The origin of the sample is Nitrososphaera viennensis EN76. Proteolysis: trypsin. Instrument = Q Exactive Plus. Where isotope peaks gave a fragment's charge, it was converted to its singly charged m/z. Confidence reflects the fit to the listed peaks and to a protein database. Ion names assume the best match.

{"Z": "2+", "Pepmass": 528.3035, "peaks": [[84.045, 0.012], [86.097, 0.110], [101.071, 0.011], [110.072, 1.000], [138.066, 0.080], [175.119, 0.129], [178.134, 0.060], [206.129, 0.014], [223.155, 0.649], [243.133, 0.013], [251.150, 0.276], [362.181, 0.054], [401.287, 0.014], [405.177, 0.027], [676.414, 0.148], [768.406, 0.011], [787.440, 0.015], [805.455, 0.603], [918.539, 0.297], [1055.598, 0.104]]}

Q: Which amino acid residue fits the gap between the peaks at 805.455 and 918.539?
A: A gap of 113.084 fits leucine or isoleucine (L/I), residue mass 113.084.

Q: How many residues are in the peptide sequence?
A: 8 residues.

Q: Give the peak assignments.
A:
175.119: y1 +R
401.287: y3 +LL
676.414: y5 +FQ
805.455: y6 +E
918.539: y7 +I
251.150: b2 +HI
768.406: b6
787.440: y6-H2O
362.181: b3-H2O
223.155: a2
1055.598: prec
243.133: internal IE
405.177: internal EFQ
84.045: imm(E-H2O)
86.097: imm(L/I)
101.071: imm(Q)
110.072: imm(H)

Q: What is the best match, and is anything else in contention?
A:
* HIEFQLLR - 99%

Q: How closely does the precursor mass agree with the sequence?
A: The error is +0.1 ppm relative to the theoretical m/z of 528.3035.

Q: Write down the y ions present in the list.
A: y1, y3, y5, y6 and y7.

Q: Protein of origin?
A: Acetyl-CoA/propionyl-CoA carboxylase, biotin carboxylation subunit (accC, A0A060HJZ9), residues 211 to 218.

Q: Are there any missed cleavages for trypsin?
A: No.